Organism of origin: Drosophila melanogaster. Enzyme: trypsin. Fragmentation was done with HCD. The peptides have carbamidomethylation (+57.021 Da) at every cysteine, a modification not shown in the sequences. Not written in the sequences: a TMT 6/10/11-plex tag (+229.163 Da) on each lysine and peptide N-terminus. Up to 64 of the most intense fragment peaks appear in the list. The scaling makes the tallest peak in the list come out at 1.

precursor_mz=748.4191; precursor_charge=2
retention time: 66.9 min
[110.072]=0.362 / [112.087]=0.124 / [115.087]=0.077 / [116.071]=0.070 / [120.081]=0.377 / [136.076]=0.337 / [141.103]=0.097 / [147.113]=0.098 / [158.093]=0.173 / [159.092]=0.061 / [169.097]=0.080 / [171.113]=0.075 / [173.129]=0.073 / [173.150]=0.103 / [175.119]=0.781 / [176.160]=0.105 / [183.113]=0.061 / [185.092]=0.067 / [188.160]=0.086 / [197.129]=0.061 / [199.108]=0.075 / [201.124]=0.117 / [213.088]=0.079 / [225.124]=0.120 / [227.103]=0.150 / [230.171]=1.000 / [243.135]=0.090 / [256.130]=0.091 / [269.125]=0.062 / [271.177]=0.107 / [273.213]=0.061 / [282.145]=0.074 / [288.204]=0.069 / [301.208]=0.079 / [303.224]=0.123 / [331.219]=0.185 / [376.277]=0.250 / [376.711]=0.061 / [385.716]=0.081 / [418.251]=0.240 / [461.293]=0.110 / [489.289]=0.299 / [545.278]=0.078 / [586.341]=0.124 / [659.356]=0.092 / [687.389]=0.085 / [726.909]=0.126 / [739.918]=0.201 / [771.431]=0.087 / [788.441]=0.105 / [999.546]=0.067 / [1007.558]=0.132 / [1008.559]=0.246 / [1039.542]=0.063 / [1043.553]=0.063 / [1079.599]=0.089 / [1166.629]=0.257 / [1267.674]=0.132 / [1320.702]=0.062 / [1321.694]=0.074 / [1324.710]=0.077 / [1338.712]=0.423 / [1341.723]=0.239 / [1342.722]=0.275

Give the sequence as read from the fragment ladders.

The precursor ion (m/z 748.4191, charge 2+) has a neutral mass of 1494.824 Da.

y series, read from the C-terminus, starting from water plus a proton (19.018):
y1 175.119: +156.101 = R
y2 288.204: +113.085 = L/I
y? 1007.558: +719.354 = a gap of unknown composition
Subtract the last y ion from the whole peptide (MH+): 488.27 = a gap, perhaps C(+57.02) + V, or M + Q, after taking off the terminal +229.16

b series, N-terminal residue first, counted from a proton (1.007):
b1 331.219: +330.212 = T with the terminal +229.16
b2 418.251: +87.032 = S
b3 489.289: +71.038 = A
b4 586.341: +97.052 = P
b5 687.389: +101.048 = T
b6 788.441: +101.052 = T

The complement of y 288.204 lies 420.19 from b 788.441: a gap of unknown composition

Combined: TSAPTT<gap 420.19>LR. These steps give only the mass of each gap. L stands for leucine or isoleucine, which have the same mass.

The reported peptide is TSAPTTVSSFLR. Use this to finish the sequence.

- VSSF: calculated 420.201, observed 420.19
Whole peptide: calculated 1494.824 Da, measured 1494.824.

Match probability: 99%
Explained peaks: whole tag 230.171, y(1) 175.119, immonium F 120.081, b(3) 489.289, b(2) 418.251, b(1) 331.219, y(1)-17 158.093, y(9) 1007.558, b(4) 586.341, immonium R-17 112.087, a(1) 303.224, a(3) 461.293, y(2)-17 271.177, b(6) 788.441, internal-SAP 256.130, b(5) 687.389, y(2) 288.204, b(9)-18 1043.553